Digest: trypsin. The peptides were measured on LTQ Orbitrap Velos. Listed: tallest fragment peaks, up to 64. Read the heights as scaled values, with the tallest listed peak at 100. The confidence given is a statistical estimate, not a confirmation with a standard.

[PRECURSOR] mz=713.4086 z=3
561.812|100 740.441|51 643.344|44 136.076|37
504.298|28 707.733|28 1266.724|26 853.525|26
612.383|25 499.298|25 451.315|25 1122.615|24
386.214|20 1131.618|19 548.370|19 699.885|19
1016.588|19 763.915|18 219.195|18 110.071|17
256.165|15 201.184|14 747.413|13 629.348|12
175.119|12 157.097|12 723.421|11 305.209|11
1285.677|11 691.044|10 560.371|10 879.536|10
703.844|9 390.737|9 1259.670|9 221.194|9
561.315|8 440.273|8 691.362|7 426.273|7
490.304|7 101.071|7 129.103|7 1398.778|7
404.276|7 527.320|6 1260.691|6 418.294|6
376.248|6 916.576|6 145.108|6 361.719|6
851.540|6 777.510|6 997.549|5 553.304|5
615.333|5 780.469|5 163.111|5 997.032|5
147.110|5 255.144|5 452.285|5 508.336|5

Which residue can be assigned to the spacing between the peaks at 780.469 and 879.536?
For a gap of 99.067, the match is valine (V), with residue mass 99.068.

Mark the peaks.
y1+ +R (175.119); y4+ +GGP (386.214); y5+ +L (499.298); y6+ +L (612.383); y7+ +Q (740.441); y8+ +I (853.525); y9+ +Y (1016.588); y10+ +D (1131.618); y11+ +Q (1259.670); b4+ (780.469); b4++ (390.737); b5+ +V (879.536); b5++ (440.273); b6++ +Q (504.298); b7+ +D (1122.615); b7++ (561.812); b8+ +Y (1285.677); b8++ (643.344); b9+ +I (1398.778); b9++ (699.885); b10++ +Q (763.915); y2-NH3+ (255.144); y7-NH3+ (723.421); b7-NH3++ (553.304); a5+ (851.540); p-NH3+++ (707.733); imm(Q) (101.071); imm(Y) (136.076)

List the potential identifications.
- [+304.2054]-RFATVQDYIQLLGGPR	0.99

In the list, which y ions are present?
y1, y4, y5, y6, y7, y8, y9, y10 and y11.

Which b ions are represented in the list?
b4, b5, b6, b7, b8, b9 and b10.